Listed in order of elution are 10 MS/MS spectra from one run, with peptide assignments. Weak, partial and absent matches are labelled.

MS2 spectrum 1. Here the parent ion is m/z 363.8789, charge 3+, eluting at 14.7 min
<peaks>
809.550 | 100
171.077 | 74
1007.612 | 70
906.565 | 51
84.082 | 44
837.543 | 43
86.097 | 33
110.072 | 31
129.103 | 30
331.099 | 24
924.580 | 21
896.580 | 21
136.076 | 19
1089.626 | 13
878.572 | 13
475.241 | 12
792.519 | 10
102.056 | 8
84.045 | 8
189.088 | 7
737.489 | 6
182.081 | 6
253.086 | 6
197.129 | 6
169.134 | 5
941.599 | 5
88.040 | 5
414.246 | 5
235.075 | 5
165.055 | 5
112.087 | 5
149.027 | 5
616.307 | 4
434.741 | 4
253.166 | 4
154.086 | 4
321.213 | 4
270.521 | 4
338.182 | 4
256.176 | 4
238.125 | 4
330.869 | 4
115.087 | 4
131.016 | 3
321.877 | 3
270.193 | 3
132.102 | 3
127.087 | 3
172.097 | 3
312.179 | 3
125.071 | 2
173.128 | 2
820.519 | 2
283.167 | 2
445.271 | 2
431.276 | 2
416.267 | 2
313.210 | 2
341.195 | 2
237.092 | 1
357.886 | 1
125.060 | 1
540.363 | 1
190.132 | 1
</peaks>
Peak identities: [(253.086, "y_2"), (270.193, "b_2"), (321.213, "b_5^2"), (837.543, "b_7"), (924.580, "b_8"), (102.056, "y_1-64"), (189.088, "y_2-64"), (235.075, "y_2-18"), (253.166, "b_2-17"), (127.087, "b_2-17^2"), (820.519, "b_7-17"), (906.565, "b_8-18"), (809.550, "a_7"), (896.580, "a_8"), (1089.626, "p"), (341.195, "int SRP"), (84.082, "immonium K-17"), (86.097, "immonium L/I"), (112.087, "immonium R-17")]
Proposed sequence: LRKSRPVSM(ox)
Chance of being right: 0.80

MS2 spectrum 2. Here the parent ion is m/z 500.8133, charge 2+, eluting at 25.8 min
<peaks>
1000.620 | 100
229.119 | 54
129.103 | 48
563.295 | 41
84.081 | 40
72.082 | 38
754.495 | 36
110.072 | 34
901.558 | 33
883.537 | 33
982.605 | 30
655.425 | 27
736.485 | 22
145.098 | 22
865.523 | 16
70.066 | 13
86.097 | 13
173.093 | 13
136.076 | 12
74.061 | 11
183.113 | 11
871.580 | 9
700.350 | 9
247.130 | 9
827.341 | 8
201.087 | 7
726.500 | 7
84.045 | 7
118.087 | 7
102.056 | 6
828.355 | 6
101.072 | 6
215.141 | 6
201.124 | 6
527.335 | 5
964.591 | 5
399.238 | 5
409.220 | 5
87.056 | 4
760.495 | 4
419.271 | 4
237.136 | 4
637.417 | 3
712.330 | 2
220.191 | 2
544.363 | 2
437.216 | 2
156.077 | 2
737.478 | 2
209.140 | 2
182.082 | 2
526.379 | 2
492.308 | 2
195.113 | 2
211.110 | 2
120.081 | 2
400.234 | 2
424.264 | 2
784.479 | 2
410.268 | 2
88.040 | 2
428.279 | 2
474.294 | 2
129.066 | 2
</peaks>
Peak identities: [(118.087, "y_1"), (247.130, "y_2"), (474.294, "y_4"), (871.580, "y_7"), (399.238, "b_3"), (527.335, "b_4"), (655.425, "b_5"), (754.495, "b_6"), (883.537, "b_7"), (229.119, "y_2-18"), (637.417, "b_5-18"), (736.485, "b_6-18"), (737.478, "b_6-17"), (865.523, "b_7-18"), (102.056, "a_1"), (215.141, "a_2"), (726.500, "a_6"), (492.308, "p-17^2"), (1000.620, "p"), (72.082, "immonium V"), (84.045, "immonium E-18"), (84.081, "immonium K-17"), (86.097, "immonium L/I")]
Proposed sequence: ELRKKVEV
Chance of being right: 0.95
Mods: none
Calculated monoisotopic mass: 999.6077 Da
Explained intensity: 55%

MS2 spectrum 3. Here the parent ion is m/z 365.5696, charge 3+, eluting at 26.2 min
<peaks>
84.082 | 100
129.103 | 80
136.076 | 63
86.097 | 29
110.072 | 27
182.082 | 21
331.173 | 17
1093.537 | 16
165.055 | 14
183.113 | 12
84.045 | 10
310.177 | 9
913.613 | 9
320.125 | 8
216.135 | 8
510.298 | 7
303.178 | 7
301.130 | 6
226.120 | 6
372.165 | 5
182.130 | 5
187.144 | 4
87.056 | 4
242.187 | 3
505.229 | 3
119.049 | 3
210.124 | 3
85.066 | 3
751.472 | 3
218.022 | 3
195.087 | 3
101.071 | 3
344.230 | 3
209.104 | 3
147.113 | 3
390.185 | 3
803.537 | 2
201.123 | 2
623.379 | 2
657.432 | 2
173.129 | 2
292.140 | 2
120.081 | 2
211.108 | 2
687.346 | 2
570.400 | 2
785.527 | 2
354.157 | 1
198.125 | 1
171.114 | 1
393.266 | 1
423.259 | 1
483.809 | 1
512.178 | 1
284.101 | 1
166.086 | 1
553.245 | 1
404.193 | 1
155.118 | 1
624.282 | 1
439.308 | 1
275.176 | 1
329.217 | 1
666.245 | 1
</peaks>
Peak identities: [(182.082, "y_1"), (310.177, "y_2"), (423.259, "y_3"), (510.298, "y_4"), (623.379, "y_5"), (751.472, "y_6"), (483.809, "y_8^2"), (216.135, "b_2"), (344.230, "b_3"), (785.527, "b_7"), (393.266, "b_7^2"), (913.613, "b_8"), (198.125, "b_2-18"), (329.217, "int KIS"), (84.082, "immonium K-17"), (86.097, "immonium L/I"), (136.076, "immonium Y")]
Proposed sequence: KSKKISLKY
Chance of being right: 0.99
Mods: none
Calculated monoisotopic mass: 1093.6859 Da
Explained intensity: 48%

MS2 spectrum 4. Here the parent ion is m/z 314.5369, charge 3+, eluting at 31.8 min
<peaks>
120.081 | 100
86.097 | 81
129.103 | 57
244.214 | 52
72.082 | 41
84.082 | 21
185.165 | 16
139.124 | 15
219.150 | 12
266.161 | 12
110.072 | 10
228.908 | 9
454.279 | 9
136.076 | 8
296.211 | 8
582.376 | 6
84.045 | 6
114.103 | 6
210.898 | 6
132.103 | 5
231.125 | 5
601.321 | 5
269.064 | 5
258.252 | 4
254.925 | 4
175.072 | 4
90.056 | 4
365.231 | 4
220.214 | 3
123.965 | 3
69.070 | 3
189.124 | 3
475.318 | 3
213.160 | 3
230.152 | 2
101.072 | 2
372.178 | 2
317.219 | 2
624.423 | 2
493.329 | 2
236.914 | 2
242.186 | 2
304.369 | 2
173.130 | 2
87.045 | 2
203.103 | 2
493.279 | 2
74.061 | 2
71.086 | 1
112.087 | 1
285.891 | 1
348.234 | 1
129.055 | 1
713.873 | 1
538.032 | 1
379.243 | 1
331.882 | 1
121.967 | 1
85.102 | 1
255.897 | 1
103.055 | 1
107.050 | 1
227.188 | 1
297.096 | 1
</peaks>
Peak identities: [(90.056, "y_1"), (189.124, "y_2"), (317.219, "y_3"), (454.279, "y_4"), (582.376, "y_5"), (348.234, "y_6^2"), (219.150, "a_2"), (185.165, "int VL-28"), (213.160, "int VL"), (242.186, "int LK"), (266.161, "int KH"), (365.231, "int HKV"), (493.329, "int KHKV"), (72.082, "immonium V"), (84.082, "immonium K-17"), (86.097, "immonium L/I"), (110.072, "immonium H"), (120.081, "immonium F")]
Proposed sequence: FVLKHKVA
Chance of being right: 0.95
Mods: none
Calculated monoisotopic mass: 940.5858 Da
Explained intensity: 57%

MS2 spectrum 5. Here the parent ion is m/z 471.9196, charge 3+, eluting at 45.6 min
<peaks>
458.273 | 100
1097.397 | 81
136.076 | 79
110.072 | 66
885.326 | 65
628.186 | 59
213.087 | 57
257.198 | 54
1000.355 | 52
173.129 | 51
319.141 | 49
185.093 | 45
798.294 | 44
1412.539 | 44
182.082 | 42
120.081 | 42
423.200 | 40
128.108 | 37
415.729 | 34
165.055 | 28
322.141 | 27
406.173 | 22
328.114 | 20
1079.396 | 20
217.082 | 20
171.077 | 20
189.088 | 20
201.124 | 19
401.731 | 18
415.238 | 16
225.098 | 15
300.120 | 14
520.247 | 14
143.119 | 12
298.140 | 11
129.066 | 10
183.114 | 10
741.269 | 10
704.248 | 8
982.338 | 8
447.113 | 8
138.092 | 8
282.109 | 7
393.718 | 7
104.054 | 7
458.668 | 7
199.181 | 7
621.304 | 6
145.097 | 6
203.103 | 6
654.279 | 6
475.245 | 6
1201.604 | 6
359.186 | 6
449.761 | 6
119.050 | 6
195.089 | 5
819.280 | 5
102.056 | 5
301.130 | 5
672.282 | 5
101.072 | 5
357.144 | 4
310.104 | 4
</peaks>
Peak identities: -
Proposed sequence: unknown

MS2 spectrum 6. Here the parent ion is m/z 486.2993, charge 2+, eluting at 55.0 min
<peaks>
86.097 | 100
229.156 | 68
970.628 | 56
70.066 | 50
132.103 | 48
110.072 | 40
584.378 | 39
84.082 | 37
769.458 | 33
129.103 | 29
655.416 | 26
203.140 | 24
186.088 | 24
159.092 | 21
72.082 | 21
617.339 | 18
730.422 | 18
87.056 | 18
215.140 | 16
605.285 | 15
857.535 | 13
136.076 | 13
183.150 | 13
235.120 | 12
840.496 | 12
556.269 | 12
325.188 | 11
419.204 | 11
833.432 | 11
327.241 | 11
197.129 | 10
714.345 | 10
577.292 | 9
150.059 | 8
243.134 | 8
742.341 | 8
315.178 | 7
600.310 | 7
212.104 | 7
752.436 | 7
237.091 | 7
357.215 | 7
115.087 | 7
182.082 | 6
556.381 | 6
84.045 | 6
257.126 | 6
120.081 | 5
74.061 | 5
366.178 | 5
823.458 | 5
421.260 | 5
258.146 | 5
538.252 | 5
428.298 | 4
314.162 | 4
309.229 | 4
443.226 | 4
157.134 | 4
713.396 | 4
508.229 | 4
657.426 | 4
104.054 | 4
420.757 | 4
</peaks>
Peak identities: [(132.103, "y_1"), (203.140, "y_2"), (327.241, "b_3"), (584.378, "b_6"), (655.416, "b_7"), (769.458, "b_8"), (840.496, "b_9"), (309.229, "b_3-18"), (752.436, "b_8-17"), (556.381, "a_6"), (257.126, "int ANA"), (258.146, "int VTG"), (357.215, "int VVTG"), (72.082, "immonium V"), (74.061, "immonium T"), (84.082, "immonium K-17"), (86.097, "immonium L/I"), (87.056, "immonium N")]
Proposed sequence: KVVTGVANAL
Chance of being right: 0.95
Mods: none
Calculated monoisotopic mass: 970.5811 Da
Explained intensity: 40%

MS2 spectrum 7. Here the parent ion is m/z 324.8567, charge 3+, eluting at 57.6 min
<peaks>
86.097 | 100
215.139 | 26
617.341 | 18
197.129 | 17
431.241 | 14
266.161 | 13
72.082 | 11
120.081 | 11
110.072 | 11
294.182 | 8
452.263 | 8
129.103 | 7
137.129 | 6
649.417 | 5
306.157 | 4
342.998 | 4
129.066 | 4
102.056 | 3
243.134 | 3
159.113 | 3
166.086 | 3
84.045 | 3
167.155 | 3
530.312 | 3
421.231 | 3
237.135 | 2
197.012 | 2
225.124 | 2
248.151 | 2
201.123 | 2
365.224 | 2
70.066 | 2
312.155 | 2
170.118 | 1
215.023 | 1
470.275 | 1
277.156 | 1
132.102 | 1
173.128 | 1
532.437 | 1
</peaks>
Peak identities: [(166.086, "y_1"), (294.182, "y_2"), (431.241, "y_3"), (530.312, "y_4"), (617.341, "y_5"), (243.134, "b_2"), (277.156, "y_2-17"), (421.231, "y_7-18^2"), (225.124, "b_2-18"), (215.139, "a_2"), (173.128, "int IS-28"), (201.123, "int IS"), (237.135, "int VH"), (266.161, "int HK"), (452.263, "int SVHK"), (72.082, "immonium V"), (84.045, "immonium E-18"), (86.097, "immonium L/I"), (102.056, "immonium E"), (110.072, "immonium H"), (120.081, "immonium F")]
Proposed sequence: IEISVHKF
Chance of being right: 0.98
Mods: none
Calculated monoisotopic mass: 971.5440 Da
Explained intensity: 78%

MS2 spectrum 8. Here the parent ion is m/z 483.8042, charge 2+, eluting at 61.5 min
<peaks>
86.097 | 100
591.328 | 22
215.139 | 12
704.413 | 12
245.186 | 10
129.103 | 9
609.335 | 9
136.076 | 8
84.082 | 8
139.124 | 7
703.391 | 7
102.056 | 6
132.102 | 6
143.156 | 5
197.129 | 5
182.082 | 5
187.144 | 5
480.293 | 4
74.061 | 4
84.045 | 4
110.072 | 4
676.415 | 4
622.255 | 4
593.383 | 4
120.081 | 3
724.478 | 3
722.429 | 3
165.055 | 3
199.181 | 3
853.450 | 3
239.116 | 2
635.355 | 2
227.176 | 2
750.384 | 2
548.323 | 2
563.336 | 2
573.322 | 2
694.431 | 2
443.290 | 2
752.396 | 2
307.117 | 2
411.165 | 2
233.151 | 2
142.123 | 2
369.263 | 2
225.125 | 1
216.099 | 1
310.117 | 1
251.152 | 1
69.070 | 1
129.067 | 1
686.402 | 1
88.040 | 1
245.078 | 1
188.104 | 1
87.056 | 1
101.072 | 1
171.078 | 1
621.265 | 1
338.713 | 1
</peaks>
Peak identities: [(132.102, "y_1"), (245.186, "y_2"), (724.478, "y_6"), (609.335, "b_5"), (722.429, "b_6"), (227.176, "y_2-18"), (225.125, "b_2-18"), (591.328, "b_5-18"), (704.413, "b_6-18"), (102.056, "a_1"), (215.139, "a_2"), (694.431, "a_6"), (239.116, "int TH"), (251.152, "int HI"), (480.293, "int IKTH"), (74.061, "immonium T"), (84.045, "immonium E-18"), (84.082, "immonium K-17"), (86.097, "immonium L/I"), (110.072, "immonium H")]
Proposed sequence: EIKTHILL
Chance of being right: 0.70

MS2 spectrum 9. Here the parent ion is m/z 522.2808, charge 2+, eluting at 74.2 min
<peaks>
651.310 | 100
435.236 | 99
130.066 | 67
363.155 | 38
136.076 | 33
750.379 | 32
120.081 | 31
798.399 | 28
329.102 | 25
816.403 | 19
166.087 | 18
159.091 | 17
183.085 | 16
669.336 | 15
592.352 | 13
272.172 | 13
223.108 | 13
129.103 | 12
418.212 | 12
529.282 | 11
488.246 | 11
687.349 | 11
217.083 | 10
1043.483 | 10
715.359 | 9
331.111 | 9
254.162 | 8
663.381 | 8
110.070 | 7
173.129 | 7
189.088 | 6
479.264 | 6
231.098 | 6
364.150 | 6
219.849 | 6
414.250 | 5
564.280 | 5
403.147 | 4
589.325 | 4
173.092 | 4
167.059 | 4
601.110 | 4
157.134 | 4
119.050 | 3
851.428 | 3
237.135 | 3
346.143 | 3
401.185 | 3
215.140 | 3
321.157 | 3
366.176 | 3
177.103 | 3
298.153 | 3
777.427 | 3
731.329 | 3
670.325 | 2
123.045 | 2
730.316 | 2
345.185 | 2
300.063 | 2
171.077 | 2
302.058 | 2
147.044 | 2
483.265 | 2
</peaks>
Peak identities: [(166.087, "y_1"), (366.176, "b_3"), (479.264, "b_4"), (592.352, "b_5"), (663.381, "b_6"), (777.427, "b_7"), (364.150, "y_3-17"), (110.070, "immonium H"), (120.081, "immonium F")]
Proposed sequence: HEVLLANTF
Chance of being right: 0.85
Mods: none
Calculated monoisotopic mass: 1042.5447 Da
Explained intensity: 12%
Probably co-isolated: KWVDWTVSEPRY (3+, m/z 522.60): b_3 414.250, y_3 435.236, b_4 529.282, y_4 564.280, y_5 651.310, b_5 715.359, y_6 750.379, b_6 816.403, y_7 851.428

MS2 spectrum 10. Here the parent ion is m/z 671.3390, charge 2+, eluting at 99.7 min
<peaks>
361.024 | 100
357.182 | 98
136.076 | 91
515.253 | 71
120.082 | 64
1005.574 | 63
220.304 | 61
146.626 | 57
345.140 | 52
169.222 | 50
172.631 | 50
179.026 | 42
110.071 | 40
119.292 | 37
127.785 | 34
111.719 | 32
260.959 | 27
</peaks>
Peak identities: -
Proposed sequence: none found

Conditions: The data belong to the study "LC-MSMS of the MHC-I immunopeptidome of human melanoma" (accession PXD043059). Biological source: Homo sapiens. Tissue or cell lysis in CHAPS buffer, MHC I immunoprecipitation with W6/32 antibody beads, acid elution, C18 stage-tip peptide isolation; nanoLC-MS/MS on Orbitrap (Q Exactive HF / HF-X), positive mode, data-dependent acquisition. Sample conditions: extract: MHC class I immunoprecipitated peptides. The peptides were analyzed without enzymatic digestion.